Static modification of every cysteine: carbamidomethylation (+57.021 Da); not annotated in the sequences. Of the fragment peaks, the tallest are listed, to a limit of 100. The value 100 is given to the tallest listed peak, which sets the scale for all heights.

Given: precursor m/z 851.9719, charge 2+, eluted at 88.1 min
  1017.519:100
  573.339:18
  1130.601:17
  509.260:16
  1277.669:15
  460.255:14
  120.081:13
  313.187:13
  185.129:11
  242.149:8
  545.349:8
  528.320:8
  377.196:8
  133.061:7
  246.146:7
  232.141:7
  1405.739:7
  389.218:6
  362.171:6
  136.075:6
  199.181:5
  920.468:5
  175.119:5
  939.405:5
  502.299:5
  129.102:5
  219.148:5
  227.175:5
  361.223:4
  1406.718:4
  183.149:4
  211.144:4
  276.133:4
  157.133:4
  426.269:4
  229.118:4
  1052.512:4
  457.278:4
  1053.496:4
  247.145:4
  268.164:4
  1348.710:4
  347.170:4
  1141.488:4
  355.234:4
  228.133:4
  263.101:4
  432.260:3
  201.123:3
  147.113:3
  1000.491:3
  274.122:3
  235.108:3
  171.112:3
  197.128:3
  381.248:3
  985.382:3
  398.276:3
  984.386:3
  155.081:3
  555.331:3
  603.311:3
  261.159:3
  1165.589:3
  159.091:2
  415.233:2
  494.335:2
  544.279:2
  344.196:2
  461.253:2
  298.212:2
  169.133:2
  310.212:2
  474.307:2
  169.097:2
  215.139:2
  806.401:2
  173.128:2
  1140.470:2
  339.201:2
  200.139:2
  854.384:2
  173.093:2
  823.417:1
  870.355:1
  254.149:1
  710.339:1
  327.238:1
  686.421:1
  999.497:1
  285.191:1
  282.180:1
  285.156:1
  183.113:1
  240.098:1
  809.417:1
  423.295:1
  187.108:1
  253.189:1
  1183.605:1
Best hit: LALGAFLPPIFADAMR
Match confidence: very high
Intensity explained: 58%
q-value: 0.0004
Protein: J domain-containing protein (PSYICH_LOCUS14478, A0A9P0DA17)
Observed mass: 1701.929 Da
Order not fixed by the main ion series: L1-A2, I10-D13, A14-M15
Fragment assignments:
175.119 → y1
377.196 → y3
823.417 → y7
920.468 → y8
1017.519 → y9
509.260 → y9^2
1130.601 → y10
1277.669 → y11
1348.710 → y12
1405.739 → y13
185.129 → b2
298.212 → b3
355.234 → b4
426.269 → b5
573.339 → b6
686.421 → b7
1000.491 → y9-17
555.331 → b6-18
157.133 → a2
327.238 → a4
398.276 → a5
545.349 → a6
171.112 → internal LG
183.149 → internal LP-28
211.144 → internal LP
242.149 → internal ALG
261.159 → internal FL
276.133 → internal GAF
313.187 → internal ALGA
389.218 → internal LGAF
544.279 → internal PIFAD
120.081 → immonium F

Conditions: This one is from Psylliodes chrysocephalus. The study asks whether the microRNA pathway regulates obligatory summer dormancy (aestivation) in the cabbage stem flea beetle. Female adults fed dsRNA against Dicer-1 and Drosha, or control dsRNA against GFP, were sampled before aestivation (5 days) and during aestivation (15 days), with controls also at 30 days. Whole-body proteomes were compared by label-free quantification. Recorded for this sample: material: whole body, adult females (pool of 4). The protease here was trypsin. MS2 spectra: HCD, acquired on Q Exactive.